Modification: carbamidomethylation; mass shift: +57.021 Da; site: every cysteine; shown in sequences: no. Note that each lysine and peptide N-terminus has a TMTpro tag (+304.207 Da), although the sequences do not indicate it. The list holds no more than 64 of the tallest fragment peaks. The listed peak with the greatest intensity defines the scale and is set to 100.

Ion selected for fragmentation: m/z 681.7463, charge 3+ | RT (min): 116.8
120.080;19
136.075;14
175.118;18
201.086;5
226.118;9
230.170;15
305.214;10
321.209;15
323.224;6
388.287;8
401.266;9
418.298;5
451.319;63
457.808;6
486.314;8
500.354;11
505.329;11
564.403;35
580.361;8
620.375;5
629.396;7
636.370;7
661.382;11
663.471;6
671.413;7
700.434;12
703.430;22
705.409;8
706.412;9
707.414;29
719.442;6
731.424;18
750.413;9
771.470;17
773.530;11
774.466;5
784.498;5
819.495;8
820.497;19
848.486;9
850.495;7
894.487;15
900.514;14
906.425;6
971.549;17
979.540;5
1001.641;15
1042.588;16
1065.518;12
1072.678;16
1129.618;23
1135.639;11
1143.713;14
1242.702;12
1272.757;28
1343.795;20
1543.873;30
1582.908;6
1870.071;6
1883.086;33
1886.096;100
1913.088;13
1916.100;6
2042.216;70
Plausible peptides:
#1 RQVLLSAAEAAEVILR, 99%
PTMs: only the fixed ones
Formula: C84[13C]7H160N24[15N]2O26
Theoretical neutral mass: 2042.2173 Da
Precursor mass error: -0.1 ppm
Matched intensity: 31%
Bonds covered: 11 of 15
From protein: T-complex protein 1 subunit beta (Cct2, P80314)
Protein positions: 501-516
Protein's organism: Mus musculus
Order not fixed by the main ion series: Q2-L4, V13-L15
Interpreted peaks:
y(1) 175.118
tag ion 305.214
b(4) 2+ 401.266
b(5) 2+ 457.808
y(4) 500.354
y(5) 629.396
b(3)-NH3 671.413
y(6) 700.434
y(7) 771.470
b(4)-NH3 784.498
y(8) 900.514
y(9) 971.549
b(6) 1001.641
y(10) 1042.588
b(7) 1072.678
y(11) 1129.618
b(8) 1143.713
y(12) 1242.702
b(9) 1272.757
b(10) 1343.795
b(12) 1543.873
y(15) 1582.908

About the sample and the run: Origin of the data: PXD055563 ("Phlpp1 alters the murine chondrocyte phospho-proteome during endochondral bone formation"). The biological source of the sample is Mus musculus. The sample: material: chondrocytes; extract: total protein (unenriched); fraction: 12. Digestion: trypsin. Instrument = Orbitrap Fusion Lumos.